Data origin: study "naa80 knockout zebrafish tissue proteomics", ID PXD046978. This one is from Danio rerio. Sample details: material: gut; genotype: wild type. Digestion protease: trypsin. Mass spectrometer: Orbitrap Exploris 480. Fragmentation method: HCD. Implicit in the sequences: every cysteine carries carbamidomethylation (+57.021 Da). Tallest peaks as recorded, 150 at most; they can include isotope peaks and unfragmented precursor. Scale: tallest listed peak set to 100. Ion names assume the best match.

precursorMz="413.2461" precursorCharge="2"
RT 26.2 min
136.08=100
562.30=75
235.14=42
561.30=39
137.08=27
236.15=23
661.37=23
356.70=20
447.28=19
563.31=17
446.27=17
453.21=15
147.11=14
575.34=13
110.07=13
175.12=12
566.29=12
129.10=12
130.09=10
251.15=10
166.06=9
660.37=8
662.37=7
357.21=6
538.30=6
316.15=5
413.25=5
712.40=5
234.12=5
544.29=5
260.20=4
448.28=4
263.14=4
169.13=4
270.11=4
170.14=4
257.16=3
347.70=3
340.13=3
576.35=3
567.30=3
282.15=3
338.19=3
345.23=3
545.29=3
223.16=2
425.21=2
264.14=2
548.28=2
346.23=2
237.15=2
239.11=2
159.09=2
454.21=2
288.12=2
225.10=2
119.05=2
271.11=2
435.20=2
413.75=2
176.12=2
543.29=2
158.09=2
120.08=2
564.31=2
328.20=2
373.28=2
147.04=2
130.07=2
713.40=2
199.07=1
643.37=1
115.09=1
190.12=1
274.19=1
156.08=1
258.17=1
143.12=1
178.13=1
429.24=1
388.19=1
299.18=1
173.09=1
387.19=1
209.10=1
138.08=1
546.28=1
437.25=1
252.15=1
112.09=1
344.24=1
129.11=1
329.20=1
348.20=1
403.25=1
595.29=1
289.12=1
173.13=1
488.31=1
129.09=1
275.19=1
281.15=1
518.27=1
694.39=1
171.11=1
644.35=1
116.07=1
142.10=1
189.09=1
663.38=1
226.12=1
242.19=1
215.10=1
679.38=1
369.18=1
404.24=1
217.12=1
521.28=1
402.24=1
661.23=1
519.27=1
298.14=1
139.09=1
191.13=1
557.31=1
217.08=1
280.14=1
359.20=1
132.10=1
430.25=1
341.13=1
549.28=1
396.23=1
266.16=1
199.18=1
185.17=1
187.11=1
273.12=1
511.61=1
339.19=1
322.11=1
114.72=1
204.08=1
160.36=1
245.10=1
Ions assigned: 110.07 immonium H, 129.10 y1-H2O, 130.09 y1-NH3, 147.11 y1, 223.16 a2, 242.19 y2-H2O, 251.15 b2, 252.15 b2 M+1, 260.20 y2, 298.14 SDI-H2O internal, 316.15 SDI internal, 338.19 b3, 339.19 b3 M+1, 340.13 HSD internal, 341.13 HSD internal M+1, 347.70 y6-H2O++, 348.20 y6-H2O++ M+1, 356.70 y6++, 357.21 y6++ M+1, 373.28 y3, 404.24 prec-H2O++, 425.21 a4, 435.20 b4-H2O, 453.21 b4, 454.21 b4 M+1, 488.31 y4, 538.30 a5, 548.28 b5-H2O, 549.28 b5-H2O M+1, 566.29 b5, 575.34 y5, 576.35 y5 M+1, 661.37 b6-H2O, 662.37 b6-H2O M+1, 663.38 b6-H2O M+2, 679.38 b6, 694.39 y6-H2O, 712.40 y6
Best hit: IHSDIIK (75%); IHSDILK (25%)